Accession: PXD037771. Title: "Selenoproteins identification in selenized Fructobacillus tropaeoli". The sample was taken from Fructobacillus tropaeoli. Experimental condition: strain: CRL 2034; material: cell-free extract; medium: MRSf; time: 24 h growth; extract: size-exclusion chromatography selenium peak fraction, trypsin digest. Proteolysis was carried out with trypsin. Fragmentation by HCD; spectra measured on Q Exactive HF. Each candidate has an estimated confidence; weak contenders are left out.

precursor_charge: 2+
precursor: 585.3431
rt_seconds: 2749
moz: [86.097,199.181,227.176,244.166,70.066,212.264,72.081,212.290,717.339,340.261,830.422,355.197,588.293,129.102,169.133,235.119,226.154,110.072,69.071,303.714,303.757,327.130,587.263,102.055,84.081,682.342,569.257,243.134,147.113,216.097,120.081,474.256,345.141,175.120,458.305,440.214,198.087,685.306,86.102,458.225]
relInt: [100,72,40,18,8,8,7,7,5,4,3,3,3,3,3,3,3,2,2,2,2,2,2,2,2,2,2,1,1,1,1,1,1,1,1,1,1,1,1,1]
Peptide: LIILENTEPK
Match probability: 0.99
Modified residues: none
Theoretical neutral mass: 1168.6703 Da
Precursor mass error: +1.1 ppm
Explained intensity: 85%
Cleavages seen: 7 of 9
Protein match: MFS family (AraJ) (FTRO_0070360, A0A3F3H0V0)
Location: 125-134
Assigned peaks: {"70.066": "immonium P", "84.081": "immonium K-NH3", "86.097": "immonium L/I", "102.055": "immonium E", "129.102": "y1-H2O+", "147.113": "y1+", "198.087": "internal NT-H2O", "199.181": "a2+", "216.097": "internal NT", "226.154": "y2-H2O+", "227.176": "b2+", "243.134": "internal LE", "244.166": "y2+", "327.130": "internal ENT-H2O", "340.261": "b3+", "345.141": "internal ENT", "355.197": "y3-H2O+", "458.225": "internal LENT", "474.256": "y4+", "588.293": "y5+", "717.339": "y6+", "830.422": "y7+"}